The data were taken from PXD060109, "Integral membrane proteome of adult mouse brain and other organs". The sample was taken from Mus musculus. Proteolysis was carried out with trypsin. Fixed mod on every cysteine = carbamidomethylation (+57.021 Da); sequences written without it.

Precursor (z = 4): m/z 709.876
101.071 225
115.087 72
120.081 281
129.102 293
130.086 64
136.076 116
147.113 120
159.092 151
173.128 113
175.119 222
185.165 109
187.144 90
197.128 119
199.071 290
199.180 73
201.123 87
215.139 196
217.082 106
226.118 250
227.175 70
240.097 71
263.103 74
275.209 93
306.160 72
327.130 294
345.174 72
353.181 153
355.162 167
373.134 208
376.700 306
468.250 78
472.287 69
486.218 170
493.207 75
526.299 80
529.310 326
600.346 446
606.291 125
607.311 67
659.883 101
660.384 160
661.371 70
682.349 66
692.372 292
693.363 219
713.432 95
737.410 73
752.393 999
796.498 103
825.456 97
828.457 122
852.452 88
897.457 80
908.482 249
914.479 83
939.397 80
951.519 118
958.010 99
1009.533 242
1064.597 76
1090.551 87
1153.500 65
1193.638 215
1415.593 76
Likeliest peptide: no reliable match